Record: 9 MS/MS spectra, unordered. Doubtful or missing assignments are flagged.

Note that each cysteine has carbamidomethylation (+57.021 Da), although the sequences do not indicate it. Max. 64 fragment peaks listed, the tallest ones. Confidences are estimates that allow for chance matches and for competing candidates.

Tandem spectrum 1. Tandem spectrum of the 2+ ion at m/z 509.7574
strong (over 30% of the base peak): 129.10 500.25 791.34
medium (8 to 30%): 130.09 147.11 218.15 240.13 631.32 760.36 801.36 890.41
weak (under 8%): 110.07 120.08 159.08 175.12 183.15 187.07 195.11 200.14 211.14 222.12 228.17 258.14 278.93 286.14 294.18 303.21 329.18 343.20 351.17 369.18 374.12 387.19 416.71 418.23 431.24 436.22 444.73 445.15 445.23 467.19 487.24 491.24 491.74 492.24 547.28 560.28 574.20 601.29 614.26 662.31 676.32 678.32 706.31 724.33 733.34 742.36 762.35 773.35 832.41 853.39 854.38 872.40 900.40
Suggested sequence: KVDEEAEAK (firm, 99%)
Precursor error: +2.3 ppm; Bonds covered: 7 of 8; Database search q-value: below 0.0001
Explained peaks: 129.10 y1-H2O, 791.34 y7, 890.41 y8, 147.11 y1, 218.15 y2, 130.09 y1-NH3, 801.36 b7, 872.40 b8, 676.32 y6, 547.28 y5, 418.23 y4, 228.17 b2, 343.20 b3, 200.14 y2-H2O, 854.38 b8-H2O, 374.12 internal-DEE, 445.15 internal-DEEA, 601.29 b5, 211.14 b2-NH3, 329.18 y3-H2O

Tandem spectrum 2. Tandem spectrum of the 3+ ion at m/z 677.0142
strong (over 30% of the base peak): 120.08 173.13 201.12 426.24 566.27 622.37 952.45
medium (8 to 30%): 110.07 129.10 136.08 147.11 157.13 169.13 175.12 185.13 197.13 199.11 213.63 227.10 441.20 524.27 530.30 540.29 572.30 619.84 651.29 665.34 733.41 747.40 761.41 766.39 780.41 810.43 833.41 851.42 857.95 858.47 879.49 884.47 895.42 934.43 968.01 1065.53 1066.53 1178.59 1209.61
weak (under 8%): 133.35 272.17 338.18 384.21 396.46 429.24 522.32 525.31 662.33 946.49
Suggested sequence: TVLDTSYALIGETVNNYR (firm, 99%)
Precursor error: +2.2 ppm; Bonds covered: 11 of 17; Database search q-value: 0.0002
Explained peaks: 952.45 y8, 173.13 a2, 201.12 b2, 566.27 y4, 766.39 y6, 136.08 immonium Y, 1066.53 y9 M+1, 665.34 y5, 1065.53 y9, 851.42 b8, 175.12 y1, 934.43 y8-H2O, 157.13 internal-AL-CO, 833.41 b8-H2O, 895.42 y7, 185.13 internal-AL, 524.27 y9-H2O++, 946.49 b9-H2O, 338.18 y2, 429.24 b4

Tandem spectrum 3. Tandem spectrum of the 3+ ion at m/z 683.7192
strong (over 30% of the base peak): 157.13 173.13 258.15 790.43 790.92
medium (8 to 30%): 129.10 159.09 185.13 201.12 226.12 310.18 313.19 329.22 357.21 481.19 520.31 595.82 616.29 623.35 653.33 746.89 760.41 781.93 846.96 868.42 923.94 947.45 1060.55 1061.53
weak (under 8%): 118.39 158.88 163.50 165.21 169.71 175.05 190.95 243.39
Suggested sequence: SLGVIPQDEQLHVLPLYK (good, 90%)
Precursor error: +2.5 ppm; Bonds covered: 6 of 17; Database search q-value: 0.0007
Explained peaks: 790.92 y13++ M+1, 790.43 y13++, 173.13 a2, 258.15 b3, 846.96 y14++, 520.31 y4, 357.21 b4, 201.12 b2, 329.22 a4, 129.10 y1-H2O, 310.18 y2

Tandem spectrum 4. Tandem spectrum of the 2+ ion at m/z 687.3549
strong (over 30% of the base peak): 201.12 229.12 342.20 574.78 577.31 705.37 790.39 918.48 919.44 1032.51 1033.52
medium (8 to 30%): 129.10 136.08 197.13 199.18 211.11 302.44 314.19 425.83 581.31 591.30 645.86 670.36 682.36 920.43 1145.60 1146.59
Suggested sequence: EVLLEAQDMAVR (good, 90%)
Precursor error: -4.9 ppm; Bonds covered: 5 of 11; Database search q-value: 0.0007
Explained peaks: 201.12 a2, 919.44 y8, 229.12 b2, 790.39 y7, 1032.51 y9, 342.20 b3, 1145.60 y10, 211.11 b2-H2O, 591.30 y5

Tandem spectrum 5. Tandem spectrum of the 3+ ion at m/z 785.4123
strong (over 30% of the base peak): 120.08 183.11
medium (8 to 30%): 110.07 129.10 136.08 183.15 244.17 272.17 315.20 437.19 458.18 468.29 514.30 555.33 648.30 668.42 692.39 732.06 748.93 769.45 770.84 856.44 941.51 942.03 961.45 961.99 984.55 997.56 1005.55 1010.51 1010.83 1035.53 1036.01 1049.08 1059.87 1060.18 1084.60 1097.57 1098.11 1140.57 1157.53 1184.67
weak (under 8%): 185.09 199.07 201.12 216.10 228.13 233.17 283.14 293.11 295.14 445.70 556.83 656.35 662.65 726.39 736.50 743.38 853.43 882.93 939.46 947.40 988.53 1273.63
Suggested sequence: GPAAAAAGYGCPLLSDLTLSPVPR (good, 90%)
Precursor error: +2.1 ppm; Bonds covered: 9 of 23; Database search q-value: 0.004
Explained peaks: 769.45 y7, 136.08 immonium Y, 1084.60 y10, 555.33 y5, 468.29 y4, 997.56 y9, 668.42 y6, 1140.57 y23-NH3++, 1157.53 b13, 272.17 y2, 947.40 b11

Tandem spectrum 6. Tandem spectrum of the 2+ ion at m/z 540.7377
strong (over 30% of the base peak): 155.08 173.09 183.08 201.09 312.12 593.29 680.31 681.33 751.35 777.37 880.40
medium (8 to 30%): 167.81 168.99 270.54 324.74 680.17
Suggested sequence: EAEASESTEK (good, 90%)
Precursor error: -0.9 ppm; Bonds covered: 4 of 9; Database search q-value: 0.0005
Explained peaks: 680.31 y6, 751.35 y7, 183.08 b2-H2O, 312.12 b3-H2O, 173.09 a2, 880.40 y8, 593.29 y5, 201.09 b2

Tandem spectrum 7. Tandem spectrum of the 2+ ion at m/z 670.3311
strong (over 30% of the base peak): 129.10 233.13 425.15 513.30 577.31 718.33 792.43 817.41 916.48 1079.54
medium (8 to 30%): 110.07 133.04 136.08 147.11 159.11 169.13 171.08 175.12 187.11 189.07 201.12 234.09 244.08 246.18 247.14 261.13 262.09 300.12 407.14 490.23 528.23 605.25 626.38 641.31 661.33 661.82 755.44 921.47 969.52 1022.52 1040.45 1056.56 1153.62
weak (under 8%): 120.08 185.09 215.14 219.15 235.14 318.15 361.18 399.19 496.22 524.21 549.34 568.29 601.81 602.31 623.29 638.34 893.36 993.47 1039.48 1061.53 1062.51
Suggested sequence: M[Oxidation]LGTEGGEGFVVK (firm, 99%)
Precursor error: -1.0 ppm; Bonds covered: 8 of 12; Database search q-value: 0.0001
Explained peaks: 1079.54 y11, 233.13 a2, 129.10 y1-H2O, 792.43 y8, 261.13 b2, 605.25 b6, 661.82 precursor-NH3++, 921.47 y9, 1022.52 y10, 661.33 precursor-H2O++, 147.11 y1, 246.18 y2, 120.08 immonium F, 318.15 b3, 1061.53 y11-H2O, 549.34 y5, 1062.51 y11-NH3

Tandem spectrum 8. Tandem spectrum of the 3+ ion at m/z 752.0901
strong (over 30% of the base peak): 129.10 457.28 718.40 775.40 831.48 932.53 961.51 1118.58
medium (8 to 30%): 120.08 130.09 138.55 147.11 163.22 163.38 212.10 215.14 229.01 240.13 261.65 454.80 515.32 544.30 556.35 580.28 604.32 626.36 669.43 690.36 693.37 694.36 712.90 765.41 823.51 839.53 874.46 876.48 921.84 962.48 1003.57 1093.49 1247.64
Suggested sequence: KLQKPVEIAEDATLEETLVK (good, 90%)
Precursor error: +0.7 ppm; Bonds covered: 7 of 19; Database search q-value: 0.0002
Explained peaks: 129.10 y1-H2O, 932.53 y8, 718.40 y6, 831.48 y7, 626.36 b11++, 1003.57 y9, 1247.64 y11, 147.11 y1, 823.51 b7, 130.09 y1-NH3

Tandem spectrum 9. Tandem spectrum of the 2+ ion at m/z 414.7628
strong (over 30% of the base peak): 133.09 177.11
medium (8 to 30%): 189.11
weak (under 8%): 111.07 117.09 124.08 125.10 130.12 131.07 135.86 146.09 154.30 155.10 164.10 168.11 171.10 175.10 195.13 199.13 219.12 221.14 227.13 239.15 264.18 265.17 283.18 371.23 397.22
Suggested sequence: LKETPIK (tentative, 50%); or LKETPLK (speculative, 5%)
Explained peaks (first sequence): 221.14 y4-NH3++, 371.23 b3

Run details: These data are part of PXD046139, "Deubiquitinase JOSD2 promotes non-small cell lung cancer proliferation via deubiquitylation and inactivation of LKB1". Species of origin: Homo sapiens. Conditions of this sample: material: cell lysate affinity pull-down. Digestion enzyme: trypsin. Which instrument and fragmentation? Q Exactive Plus and HCD.